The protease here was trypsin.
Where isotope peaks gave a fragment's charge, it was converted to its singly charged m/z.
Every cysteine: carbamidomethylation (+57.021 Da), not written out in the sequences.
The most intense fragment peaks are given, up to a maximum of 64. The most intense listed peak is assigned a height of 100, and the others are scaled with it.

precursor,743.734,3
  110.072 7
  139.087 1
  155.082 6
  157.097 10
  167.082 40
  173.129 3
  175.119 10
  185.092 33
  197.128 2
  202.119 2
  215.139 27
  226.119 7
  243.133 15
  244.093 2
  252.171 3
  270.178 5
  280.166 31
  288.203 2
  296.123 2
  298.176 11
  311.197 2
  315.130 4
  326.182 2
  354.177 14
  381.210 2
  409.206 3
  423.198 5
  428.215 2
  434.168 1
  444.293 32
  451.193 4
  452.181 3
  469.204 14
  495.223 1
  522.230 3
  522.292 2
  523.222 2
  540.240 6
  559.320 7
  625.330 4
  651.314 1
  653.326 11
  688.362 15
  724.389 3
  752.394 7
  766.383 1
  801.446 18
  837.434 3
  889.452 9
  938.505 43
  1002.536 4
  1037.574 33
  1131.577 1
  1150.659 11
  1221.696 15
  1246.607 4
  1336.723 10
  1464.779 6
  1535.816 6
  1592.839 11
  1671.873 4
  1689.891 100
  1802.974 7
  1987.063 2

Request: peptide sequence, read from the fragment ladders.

The precursor ion at m/z 743.734 carries charge 3+, so its neutral mass is 2228.180 Da.

For the y series, read from the C-terminus and start from water plus a proton (19.018):
y1 175.119: +156.101 = R
y2 288.203: +113.084 = L/I
y 444.293: +156.090 = a gap that may be R, or G + V (this step gives no order)
y 559.320: +115.027 = D
y 688.362: +129.042 = E
y 801.446: +113.084 = L/I
y 938.505: +137.059 = H
y 1037.574: +99.069 = V
y 1150.659: +113.085 = L/I
y 1221.696: +71.037 = A
y 1336.723: +115.027 = D
y 1464.779: +128.056 = Q
y 1535.816: +71.037 = A
y 1592.839: +57.023 = G
y 1689.891: +97.052 = P
y 1802.974: +113.083 = L/I
y 1987.063: +184.089 = a gap that may be P + S (this step gives no order)
Whole peptide (MH+) minus the last y ion: 242.12 = a gap that may be E + L/I, or K + N (this step gives no order)

Combined: {242.12}{184.089}LPGAQDALVHLED{156.090}LR. These steps give only the mass of each gap. Any L could be I.

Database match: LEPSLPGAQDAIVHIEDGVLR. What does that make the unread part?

LE weighs 242.127, for the gap of 242.12.
PS weighs 184.085, for the gap of 184.089.
GV weighs 156.090, for the gap of 156.090.
The peptide's calculated mass is 2228.180 Da.

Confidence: confident
Fragment matches:
175.12	y1
288.20	y2
444.29	y4
559.32	y5
280.17	y5(2+)
688.36	y6
801.45	y7
938.51	y8
1037.57	y9
1150.66	y10
1221.70	y11
1336.72	y12
1464.78	y13
1535.82	y14
1592.84	y15
1689.89	y16
1802.97	y17
1987.06	y19
243.13	b2
1671.87	y16-H2O
409.21	b4-H2O
522.29	b5-H2O
215.14	a2
155.08	internal PG
157.10	internal GV
167.08	internal PS-H2O
185.09	internal PS
226.12	internal PGA
244.09	internal QD
298.18	internal PSL
315.13	internal AQD
354.18	internal PGAQ
428.22	internal QDAI
469.20	internal PGAQD
495.22	internal HIED
540.24	internal PGAQDA
110.07	immonium H